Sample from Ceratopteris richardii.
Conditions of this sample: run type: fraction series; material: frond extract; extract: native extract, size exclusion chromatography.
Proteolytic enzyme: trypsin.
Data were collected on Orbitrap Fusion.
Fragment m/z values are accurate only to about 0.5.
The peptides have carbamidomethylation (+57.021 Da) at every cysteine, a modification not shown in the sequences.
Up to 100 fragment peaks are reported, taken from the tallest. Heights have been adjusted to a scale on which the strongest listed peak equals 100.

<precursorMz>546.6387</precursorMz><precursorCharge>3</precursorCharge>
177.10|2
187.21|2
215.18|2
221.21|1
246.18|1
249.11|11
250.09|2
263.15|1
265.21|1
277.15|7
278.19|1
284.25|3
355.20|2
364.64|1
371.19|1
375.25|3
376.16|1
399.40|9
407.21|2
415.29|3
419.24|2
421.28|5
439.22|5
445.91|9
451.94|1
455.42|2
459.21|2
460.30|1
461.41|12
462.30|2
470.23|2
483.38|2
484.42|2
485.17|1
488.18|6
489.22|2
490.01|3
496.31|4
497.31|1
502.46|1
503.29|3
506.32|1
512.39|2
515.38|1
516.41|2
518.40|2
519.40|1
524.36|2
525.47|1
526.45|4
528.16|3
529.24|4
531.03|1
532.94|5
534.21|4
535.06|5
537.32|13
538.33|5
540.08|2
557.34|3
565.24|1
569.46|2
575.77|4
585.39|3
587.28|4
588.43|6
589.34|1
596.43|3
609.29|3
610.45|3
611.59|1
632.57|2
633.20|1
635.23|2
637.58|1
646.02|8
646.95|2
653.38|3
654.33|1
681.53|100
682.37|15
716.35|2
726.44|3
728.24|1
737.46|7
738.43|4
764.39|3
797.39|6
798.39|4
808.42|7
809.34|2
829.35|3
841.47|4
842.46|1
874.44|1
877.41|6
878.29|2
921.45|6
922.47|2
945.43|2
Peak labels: y3 at 375.25, y4 at 488.18, y5 at 587.28, y7 at 797.39, y7++ at 399.40, y11++ at 588.43, y12++ at 646.02, y13++ at 681.53, b2 at 277.15, b5 at 534.21, b8 at 841.47, b8++ at 421.28, b10++ at 526.45, b11++ at 575.77, a2 at 249.11, y4 iso1 at 489.22, y7 iso1 at 798.39, b8 iso1 at 842.46
Sequence: YIADAGHIPIVLEAR
Estimated confidence: 99%
Competing matches: -
Formula: C75H120N20O21 | Calculated mass: 1636.8937 Da | Intensity explained: 44% | Bonds covered: 8 of 14 | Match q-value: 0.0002 | Protein match: Phytoene dehydrogenase (KP509_08G066500, A0A8T2UH88) | Protein's organism: Ceratopteris richardii | Order taken from the database: Y1-I2, G6-I8, P9-I10, E13-R15